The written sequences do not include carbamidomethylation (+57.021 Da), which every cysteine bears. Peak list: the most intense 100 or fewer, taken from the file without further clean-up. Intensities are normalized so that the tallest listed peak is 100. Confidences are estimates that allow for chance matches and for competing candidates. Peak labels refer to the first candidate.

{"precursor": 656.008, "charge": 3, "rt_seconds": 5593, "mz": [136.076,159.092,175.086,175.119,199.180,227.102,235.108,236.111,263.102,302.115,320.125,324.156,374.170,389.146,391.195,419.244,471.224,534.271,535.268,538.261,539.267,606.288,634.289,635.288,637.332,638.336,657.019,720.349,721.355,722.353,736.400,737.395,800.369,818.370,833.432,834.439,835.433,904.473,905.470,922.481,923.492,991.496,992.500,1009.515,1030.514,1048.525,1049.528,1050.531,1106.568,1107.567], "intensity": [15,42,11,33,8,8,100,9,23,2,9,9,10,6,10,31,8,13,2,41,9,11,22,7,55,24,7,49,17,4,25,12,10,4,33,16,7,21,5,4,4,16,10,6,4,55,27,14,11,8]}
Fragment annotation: y1 (175.12), y3 (391.20), y4 (538.26), y5 (637.33), y6 (736.40), y7 (922.48), y8 (1009.52), y9 (1106.57), y3-NH3 (374.17), y7-H2O (904.47), y8-H2O (991.50), a2 (199.18), int PE (227.10), int FS (235.11), int PPE (324.16), int PPEF (471.22), int PPEFY (634.29), immonium Y (136.08), immonium W (159.09), int FS 13C (236.11), y4 13C (539.27), int PPEFY 13C (635.29), y5 13C (638.34), y7-H2O 13C (905.47), y7 13C (923.49), y8-H2O 13C (992.50), y9 13C (1107.57)
Leading candidate: LLPPEFYPSWVVFSER
Chance of being right: 99%
PTMs: none
Chemical formula: C97H136N20O24
Calculated mass: 1965.0036 Da
Matched intensity: 59%
Bond coverage: 8 of 15
Neutral mass: 1965.002 Da
Apparently also in the isolation window: DFGSALWDMIR, 2+, precursor 655.81. Ions: b2 (263.10), b3 (320.13), y3 (419.24), y4 (534.27), y5 (720.35), y6 (833.43), y9 (1048.53)

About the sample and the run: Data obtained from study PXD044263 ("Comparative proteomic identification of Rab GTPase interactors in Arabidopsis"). The sample material stems from Arabidopsis thaliana. Recorded for this sample: strain: Col-0; material: roots; treatment: naphthyl acetic acid; dose: 5 µM; time: 3 days after treatment (17 days growth); medium: 0.3x Murashige and Skoog, 1% sucrose, liquid; extract: anti-GFP co-immunoprecipitation of crosslinked microsomes. Digestion protease: trypsin. The instrument used was Q Exactive.